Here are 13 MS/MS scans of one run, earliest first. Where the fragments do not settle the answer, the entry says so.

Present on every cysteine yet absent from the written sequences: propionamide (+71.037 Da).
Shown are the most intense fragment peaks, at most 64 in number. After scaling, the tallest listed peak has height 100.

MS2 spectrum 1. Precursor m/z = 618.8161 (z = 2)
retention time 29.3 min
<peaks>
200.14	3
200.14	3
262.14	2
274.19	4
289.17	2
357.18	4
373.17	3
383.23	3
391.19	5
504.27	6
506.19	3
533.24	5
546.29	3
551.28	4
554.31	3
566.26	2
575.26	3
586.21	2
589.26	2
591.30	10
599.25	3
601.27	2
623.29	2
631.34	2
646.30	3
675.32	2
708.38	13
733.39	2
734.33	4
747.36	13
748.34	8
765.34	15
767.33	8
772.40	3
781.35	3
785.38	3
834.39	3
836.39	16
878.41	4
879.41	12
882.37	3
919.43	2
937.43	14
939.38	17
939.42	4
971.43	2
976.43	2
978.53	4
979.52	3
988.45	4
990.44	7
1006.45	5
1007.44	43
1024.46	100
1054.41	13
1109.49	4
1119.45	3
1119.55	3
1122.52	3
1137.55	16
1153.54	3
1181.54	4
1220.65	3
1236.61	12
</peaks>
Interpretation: VISTACSLEDK
Confidence: 0.99
PTMs: only the fixed ones
Formula: C51H89N13O20S
Share of listed intensity explained: 52%
Fragment ions:
y2	262.14
y3-H2O	373.17
b4-H2O	383.23
y3	391.19
y4	504.27
y5	591.30
y6	765.34
y7	836.39
y8-H2O	919.43
y8	937.43
y9-H2O	1006.45
y9-NH3	1007.44
y9	1024.46
y10-H2O	1119.55
y10	1137.55

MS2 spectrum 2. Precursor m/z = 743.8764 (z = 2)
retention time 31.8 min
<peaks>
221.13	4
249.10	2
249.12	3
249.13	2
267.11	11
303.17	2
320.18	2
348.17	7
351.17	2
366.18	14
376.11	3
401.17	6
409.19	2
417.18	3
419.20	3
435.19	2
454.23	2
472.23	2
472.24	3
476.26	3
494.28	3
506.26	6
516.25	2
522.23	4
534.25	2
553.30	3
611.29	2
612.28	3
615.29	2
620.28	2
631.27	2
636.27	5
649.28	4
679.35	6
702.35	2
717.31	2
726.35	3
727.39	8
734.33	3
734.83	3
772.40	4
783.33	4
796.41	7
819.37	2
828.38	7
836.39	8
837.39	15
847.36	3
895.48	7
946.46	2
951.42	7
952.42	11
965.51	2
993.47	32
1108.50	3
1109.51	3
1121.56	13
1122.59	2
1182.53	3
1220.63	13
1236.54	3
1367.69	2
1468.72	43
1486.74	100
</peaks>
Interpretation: EHVKPLFNMEDK
Confidence: 0.99
PTMs: none
Formula: C66H103N17O20S
Share of listed intensity explained: 49%
Fragment ions:
b2	267.11
b3-H2O	348.17
b3	366.18
b4-H2O	476.26
b4	494.28
y4	522.23
y5	636.27
y11++	679.35
y6	783.33
b8	965.51
y8	993.47
y9	1121.56
y10	1220.63
precursor	1486.74
Likely interfering peptide: TFEGVDPQTTSM(ox)R [z=2] - b2 249.13, y3 409.19, b6 649.28, y7 836.39, y8 951.42

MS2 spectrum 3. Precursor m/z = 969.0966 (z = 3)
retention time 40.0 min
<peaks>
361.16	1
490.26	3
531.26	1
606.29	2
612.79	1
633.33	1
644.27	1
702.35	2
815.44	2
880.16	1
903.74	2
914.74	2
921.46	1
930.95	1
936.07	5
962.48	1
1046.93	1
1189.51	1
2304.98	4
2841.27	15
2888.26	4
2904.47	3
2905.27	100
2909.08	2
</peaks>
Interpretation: VPFDAATLHTSTAM(ox)AAQHGM(ox)DDDGTGQK
Confidence: 0.60
Fragment ions:
y5	490.26
b7	702.35
b8	815.44
y27+++	936.07
y22	2304.98
precursor	2905.27

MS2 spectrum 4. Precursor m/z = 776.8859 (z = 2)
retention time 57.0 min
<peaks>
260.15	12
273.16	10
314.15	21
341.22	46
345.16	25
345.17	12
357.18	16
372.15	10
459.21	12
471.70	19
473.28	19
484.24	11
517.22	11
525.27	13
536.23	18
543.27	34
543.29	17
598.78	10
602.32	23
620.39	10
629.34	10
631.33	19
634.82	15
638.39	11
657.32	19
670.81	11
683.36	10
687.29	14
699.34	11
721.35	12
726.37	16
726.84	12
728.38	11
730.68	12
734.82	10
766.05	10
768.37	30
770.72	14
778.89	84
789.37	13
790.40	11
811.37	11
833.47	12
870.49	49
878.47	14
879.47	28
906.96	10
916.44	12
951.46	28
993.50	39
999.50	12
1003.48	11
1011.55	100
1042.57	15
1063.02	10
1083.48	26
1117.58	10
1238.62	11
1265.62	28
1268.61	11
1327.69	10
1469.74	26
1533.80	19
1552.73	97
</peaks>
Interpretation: CLGSQDYLELANR
Confidence: 0.90
PTMs: only the fixed ones
Formula: C65H105N19O23S
Share of listed intensity explained: 19%
Fragment ions:
b3	345.16
y4	473.28
y5	602.32
y7	878.47
y8	993.50
y11	1265.62
precursor	1552.73

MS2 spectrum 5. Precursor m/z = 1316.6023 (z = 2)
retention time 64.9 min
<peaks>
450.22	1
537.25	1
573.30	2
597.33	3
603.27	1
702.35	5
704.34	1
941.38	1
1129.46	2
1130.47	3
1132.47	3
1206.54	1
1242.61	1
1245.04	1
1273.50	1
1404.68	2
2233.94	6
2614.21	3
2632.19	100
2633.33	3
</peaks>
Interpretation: VTVVCEPEDYVVVSTEM(ox)QSSESK
Confidence: 0.90
PTMs: oxidation on M17
Formula: C110H178N26O44S2
Share of listed intensity explained: 86%
Fragment ions:
y4	450.22
y5	537.25
b5	573.30
b6	702.35
y8	941.38
y10	1129.46
b10	1206.54
b12	1404.68
y19	2233.94
precursor	2632.19

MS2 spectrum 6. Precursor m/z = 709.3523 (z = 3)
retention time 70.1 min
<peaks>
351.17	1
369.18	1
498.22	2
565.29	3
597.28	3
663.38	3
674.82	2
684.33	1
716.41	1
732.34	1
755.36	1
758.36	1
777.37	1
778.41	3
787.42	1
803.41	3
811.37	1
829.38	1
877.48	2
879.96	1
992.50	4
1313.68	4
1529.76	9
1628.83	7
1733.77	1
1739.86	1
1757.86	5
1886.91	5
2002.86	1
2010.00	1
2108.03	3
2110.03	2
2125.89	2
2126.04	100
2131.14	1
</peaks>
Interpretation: (pyro)-QKEEVSEALHDVDFQQLK
Confidence: 0.99
PTMs: cyclisation to pyroglutamate on the N-terminus
Formula: C93H144N24O33
Share of listed intensity explained: 87%
Fragment ions:
b3-H2O	351.17
b3	369.18
b4	498.22
y9++	565.29
b5	597.28
y5	663.38
b12++	674.82
b6	684.33
b13++	732.34
y6	778.41
y7	877.48
y8	992.50
y11	1313.68
y13	1529.76
y14	1628.83
y15-H2O	1739.86
y15	1757.86
y16	1886.91
precursor	2126.04

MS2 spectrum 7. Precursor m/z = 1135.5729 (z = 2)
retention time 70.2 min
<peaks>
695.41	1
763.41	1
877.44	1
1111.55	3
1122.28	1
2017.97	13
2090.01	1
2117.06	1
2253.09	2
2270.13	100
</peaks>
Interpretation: IGSTTNPFLDIPHDPNAAVYK
Confidence: 0.60
Fragment ions:
y8	877.44
y10	1111.55
precursor	2270.13

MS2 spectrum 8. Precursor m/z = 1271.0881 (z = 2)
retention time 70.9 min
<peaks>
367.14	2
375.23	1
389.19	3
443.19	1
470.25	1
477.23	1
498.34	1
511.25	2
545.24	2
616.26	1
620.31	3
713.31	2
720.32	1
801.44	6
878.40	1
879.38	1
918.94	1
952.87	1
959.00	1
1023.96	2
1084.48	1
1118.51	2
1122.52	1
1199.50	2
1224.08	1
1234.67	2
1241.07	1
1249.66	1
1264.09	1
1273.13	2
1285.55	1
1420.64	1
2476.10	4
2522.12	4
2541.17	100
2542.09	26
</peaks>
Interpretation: LGPQDSDPTEANLESADPELCIR
Confidence: 0.60
Fragment ions:
b5	511.25
b7	713.31
y6	801.44
precursor	2541.17

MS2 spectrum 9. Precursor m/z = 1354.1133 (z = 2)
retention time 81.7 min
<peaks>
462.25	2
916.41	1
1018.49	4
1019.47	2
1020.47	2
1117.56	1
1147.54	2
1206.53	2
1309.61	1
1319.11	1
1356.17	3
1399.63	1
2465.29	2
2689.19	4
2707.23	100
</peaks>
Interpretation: FGFSSCTLQVEQYQPEMAQCLR
Confidence: 0.60
Fragment ions:
y3	462.25
y8	1018.49
y10	1309.61
precursor	2707.23

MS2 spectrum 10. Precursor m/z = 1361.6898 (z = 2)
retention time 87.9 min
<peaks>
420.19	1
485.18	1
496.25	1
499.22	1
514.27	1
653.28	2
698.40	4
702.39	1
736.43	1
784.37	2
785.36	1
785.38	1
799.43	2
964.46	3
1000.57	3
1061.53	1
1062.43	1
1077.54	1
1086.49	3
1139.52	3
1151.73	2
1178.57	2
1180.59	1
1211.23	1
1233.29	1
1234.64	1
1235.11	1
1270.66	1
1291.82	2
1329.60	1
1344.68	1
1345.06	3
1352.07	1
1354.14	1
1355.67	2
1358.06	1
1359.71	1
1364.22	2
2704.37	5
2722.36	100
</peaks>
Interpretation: QGAACSVLYLTSVETESLTGPQAVAR
Confidence: 0.60
Fragment ions:
b5-NH3	485.18
y7	698.40
b8-NH3	784.37
y8	799.43
b9	964.46
b10	1077.54
b11	1178.57

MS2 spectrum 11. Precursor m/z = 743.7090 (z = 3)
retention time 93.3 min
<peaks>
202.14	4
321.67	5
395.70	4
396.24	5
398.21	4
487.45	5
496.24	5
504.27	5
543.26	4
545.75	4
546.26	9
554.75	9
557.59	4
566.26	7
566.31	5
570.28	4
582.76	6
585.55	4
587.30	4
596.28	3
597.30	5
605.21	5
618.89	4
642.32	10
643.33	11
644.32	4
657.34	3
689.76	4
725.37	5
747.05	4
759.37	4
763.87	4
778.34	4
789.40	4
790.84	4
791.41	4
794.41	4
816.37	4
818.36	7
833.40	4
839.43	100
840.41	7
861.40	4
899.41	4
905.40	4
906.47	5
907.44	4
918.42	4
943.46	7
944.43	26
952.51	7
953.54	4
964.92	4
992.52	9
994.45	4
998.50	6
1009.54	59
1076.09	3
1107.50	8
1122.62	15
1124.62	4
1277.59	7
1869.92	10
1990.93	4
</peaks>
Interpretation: VM(ox)LPGQCQYLGLPVADYFK
Confidence: 0.90
PTMs: oxidation on M2
Formula: C103H157N23O28S2
Share of listed intensity explained: 51%
Fragment ions:
b6	642.32
y13++	794.41
b7	816.37
y7	839.43
b8	944.43
y8	952.51
y9-NH3	992.52
y9	1009.54
b9	1107.50
y10	1122.62
b11	1277.59
y16	1869.92

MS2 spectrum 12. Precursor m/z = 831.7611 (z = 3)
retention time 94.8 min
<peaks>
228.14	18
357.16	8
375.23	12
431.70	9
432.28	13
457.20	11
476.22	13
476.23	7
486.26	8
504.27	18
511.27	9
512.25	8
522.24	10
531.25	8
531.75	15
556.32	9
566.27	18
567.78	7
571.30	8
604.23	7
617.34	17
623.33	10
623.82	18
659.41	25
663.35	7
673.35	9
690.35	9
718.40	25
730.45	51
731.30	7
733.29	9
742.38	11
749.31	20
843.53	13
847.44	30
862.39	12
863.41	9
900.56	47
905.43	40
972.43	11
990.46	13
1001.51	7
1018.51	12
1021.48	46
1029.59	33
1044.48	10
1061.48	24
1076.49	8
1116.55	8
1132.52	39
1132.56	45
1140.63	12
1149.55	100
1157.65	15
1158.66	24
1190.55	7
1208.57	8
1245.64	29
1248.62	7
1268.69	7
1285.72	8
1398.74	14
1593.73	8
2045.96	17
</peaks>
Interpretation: AGVLSQADYLNLVQCETLEDLK
Confidence: 0.99
PTMs: only the fixed ones
Formula: C108H177N27O38S
Share of listed intensity explained: 45%
Fragment ions:
b3	228.14
y3	375.23
y4-H2O	486.26
y4	504.27
b6	556.32
y9-H2O++	566.27
y5	617.34
y6	718.40
b8	742.38
y7	847.44
b9	905.43
b10-NH3	1001.51
b10	1018.51
y8	1021.48
y9-NH3	1132.52
b11	1132.56
y9	1149.55
b12	1245.64
y10	1248.62

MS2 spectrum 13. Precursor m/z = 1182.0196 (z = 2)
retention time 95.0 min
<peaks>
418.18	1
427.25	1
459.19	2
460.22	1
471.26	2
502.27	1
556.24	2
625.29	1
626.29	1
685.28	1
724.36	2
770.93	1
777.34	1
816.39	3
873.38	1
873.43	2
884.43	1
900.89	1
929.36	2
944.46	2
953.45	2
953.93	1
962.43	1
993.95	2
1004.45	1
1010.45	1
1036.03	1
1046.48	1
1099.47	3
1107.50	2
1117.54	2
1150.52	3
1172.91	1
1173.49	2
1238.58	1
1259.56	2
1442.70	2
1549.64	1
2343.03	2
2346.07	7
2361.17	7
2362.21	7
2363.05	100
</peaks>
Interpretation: AGQSDPFLGMIM(ox)GLGGGM(ox)DFDSK
Confidence: 0.90
PTMs: oxidation on M12 and oxidation on M18
Formula: C100H155N25O35S3
Share of listed intensity explained: 61%
Fragment ions:
b6	556.24
b8	816.39
y9	929.36
b10	1004.45
y19++	1010.45
y11	1099.47
b11	1117.54
precursor	2363.05

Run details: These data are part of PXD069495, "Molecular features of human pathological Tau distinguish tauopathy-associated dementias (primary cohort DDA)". Organism: Homo sapiens. Enzyme used for proteolysis: trypsin. Recorded on timsTOF Pro.